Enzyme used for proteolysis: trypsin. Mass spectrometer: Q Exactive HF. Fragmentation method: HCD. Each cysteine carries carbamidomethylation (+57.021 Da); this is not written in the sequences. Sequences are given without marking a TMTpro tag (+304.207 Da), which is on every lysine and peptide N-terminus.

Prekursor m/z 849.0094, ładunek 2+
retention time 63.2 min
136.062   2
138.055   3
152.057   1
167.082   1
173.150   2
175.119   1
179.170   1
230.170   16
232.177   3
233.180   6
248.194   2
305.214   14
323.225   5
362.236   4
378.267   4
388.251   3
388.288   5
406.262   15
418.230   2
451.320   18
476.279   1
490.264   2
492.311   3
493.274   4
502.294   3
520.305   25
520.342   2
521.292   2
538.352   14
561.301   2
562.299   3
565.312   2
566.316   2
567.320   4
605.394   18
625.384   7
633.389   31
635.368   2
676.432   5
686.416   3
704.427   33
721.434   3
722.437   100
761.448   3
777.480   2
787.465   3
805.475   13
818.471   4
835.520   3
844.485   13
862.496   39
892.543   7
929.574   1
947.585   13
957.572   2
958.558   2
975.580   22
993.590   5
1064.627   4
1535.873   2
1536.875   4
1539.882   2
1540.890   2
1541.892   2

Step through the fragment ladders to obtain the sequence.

The neutral mass of the precursor (m/z 849.0094, 2+) is 1696.004 Da.

y series read C-terminus first; origin at water plus a proton (19.018):
y1 451.320: +432.302 = K(+304.21)
y2 538.352: +87.032 = S
y3 625.384: +87.032 = S
y4 722.437: +97.053 = P
y5 835.520: +113.083 = L/I
y6 892.543: +57.023 = G
y7 993.590: +101.047 = T
y8 1064.627: +71.037 = A
Last y ion to MH+: 632.38 = an unassigned stretch

From the N-terminus, the b series, with one proton (1.007) as its origin:
b1 406.262: +405.255 = T with the terminal +304.21
b2 520.305: +114.043 = N
b3 633.389: +113.084 = L/I
b4 704.427: +71.038 = A
b5 805.475: +101.048 = T
b6 862.496: +57.021 = G
b7 975.580: +113.084 = L/I

The sequence assigned to this spectrum is TNLATGLPSSK, and its computed mass is 1696.002 Da. The mass differences alone cannot distinguish L from I.

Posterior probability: 0.99
Interpreted peaks: whole tag (305.21) | a1+ (378.27) | b1+ (406.26) | y1+ (451.32) | a2+ (492.31) | b2-H2O+ (502.29) | b2+ (520.31) | y2-H2O+ (520.34) | y2+ (538.35) | a3+ (605.39) | y3+ (625.38) | b3+ (633.39) | a4+ (676.43) | b4-H2O+ (686.42) | b4+ (704.43) | y4+ (722.44) | a5+ (777.48) | b5-H2O+ (787.47) | b5+ (805.48) | y5+ (835.52) | b6-H2O+ (844.49) | b6+ (862.50) | y6+ (892.54) | a7+ (947.59) | b7-H2O+ (957.57) | b7-NH3+ (958.56) | b7+ (975.58) | y7+ (993.59) | y8+ (1064.63)